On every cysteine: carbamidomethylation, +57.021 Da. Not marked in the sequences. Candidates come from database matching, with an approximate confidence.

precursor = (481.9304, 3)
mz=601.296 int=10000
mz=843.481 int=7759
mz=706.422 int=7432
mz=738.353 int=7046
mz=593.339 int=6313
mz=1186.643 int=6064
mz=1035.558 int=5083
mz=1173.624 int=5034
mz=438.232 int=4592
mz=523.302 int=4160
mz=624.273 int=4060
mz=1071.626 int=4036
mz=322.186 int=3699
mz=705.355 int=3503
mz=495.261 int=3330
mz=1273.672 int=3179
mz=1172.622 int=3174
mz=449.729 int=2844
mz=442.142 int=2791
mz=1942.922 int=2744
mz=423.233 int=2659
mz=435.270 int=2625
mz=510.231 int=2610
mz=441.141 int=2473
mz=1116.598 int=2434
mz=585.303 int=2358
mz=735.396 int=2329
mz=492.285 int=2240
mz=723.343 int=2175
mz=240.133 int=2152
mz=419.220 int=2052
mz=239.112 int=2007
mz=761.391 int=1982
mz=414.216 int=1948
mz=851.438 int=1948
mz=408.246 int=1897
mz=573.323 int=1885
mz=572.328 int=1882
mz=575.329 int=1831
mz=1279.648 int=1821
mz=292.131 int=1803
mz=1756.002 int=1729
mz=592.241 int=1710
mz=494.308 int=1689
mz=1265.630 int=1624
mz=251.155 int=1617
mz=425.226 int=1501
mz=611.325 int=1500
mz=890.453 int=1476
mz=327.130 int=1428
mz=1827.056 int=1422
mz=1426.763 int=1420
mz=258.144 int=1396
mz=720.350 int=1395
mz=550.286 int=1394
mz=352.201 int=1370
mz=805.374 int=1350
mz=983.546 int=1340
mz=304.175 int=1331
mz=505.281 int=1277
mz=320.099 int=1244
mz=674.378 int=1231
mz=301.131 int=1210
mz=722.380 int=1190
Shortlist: {"GLTHLAIHYYQK": "secure"}
Calculated mass: 1442.7670 Da
Precursor error: +1.6 ppm
Intensity explained: 44%
Bonds covered: 8 of 11
Source protein: General transcription factor IIIC, polypeptide 3 (Gtf3c3, Q3TMP1)
Residues: 821-832
Organism: Mus musculus
Measured neutral mass: 1442.769 Da
Residues the ladder does not order: G1-L2, L5-A6, Q11-K12
Fragment annotation: {"y2-NH3": 258.144, "int HLA": 322.186, "int IHY": 414.216, "int THLA": 423.233, "y10+++": 425.226, "int HLAI": 435.270, "y3": 438.232, "b6-H2O": 575.329, "b10++": 585.303, "b6": 593.339, "y4": 601.296, "b7": 706.422, "y5": 738.353, "b8": 843.481, "y6": 851.438, "y8": 1035.558, "y9": 1172.622, "y10": 1273.672, "b11-H2O": 1279.648}

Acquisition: Source species: Mus musculus. Recorded for this sample: treatment: proximity-dependent biotinylation of Lima1 interactors; extract: anti-biotin antibody enrichment of biotinylated peptides. Digested with trypsin. What were the spectra measured on? timsTOF Pro. Where isotope peaks gave a fragment's charge, it was converted to its singly charged m/z.